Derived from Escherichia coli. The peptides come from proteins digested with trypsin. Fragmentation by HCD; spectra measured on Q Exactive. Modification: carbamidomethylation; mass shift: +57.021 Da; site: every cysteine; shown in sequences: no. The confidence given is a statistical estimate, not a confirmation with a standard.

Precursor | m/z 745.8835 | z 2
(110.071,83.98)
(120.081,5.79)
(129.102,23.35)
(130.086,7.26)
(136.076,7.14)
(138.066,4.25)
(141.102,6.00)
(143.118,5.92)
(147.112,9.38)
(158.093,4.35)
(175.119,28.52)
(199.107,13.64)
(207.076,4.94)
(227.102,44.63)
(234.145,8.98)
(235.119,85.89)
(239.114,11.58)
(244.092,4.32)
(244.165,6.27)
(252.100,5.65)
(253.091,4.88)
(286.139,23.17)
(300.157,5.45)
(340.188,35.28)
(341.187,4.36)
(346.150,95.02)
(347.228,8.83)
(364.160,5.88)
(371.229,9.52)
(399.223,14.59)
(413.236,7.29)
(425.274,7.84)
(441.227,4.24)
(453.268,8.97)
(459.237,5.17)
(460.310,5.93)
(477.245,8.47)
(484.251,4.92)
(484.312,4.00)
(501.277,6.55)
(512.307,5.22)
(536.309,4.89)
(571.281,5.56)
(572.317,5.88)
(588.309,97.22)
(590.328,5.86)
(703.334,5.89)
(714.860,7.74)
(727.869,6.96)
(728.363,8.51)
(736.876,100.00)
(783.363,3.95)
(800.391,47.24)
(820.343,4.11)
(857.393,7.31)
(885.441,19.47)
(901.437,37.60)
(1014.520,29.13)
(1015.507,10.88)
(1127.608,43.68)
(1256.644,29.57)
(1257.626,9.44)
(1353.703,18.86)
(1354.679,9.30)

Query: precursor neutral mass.
Multiplying (m/z − 1.00728) by 2 gives a neutral mass of 1489.752 Da.

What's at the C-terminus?
The residue is arginine (R).

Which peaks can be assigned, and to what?
175.12 → y1
501.28 → y4
588.31 → y5
703.33 → y6
800.39 → y7
901.44 → y8
1014.52 → y9
1127.61 → y10
1256.64 → y11
1353.70 → y12
235.12 → b2
364.16 → b3
477.25 → b4
590.33 → b5
158.09 → y1-NH3
484.25 → y4-NH3
571.28 → y5-NH3
783.36 → y7-NH3
346.15 → b3-H2O
459.24 → b4-H2O
572.32 → b5-H2O
885.44 → b8-H2O
736.88 → parent-H2O 2+
199.11 → int. TP
227.10 → int. PE
286.14 → int. SPT
340.19 → int. PEL
425.27 → int. LITP
453.27 → int. PELI
110.07 → imm. H

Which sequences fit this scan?
- HPELITPDSPTQR (confidence 0.99)

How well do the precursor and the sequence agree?
Theory gives m/z 745.8835; the error is then 0.0 ppm.

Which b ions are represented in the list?
b2, b3, b4 and b5.

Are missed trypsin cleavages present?
No, none.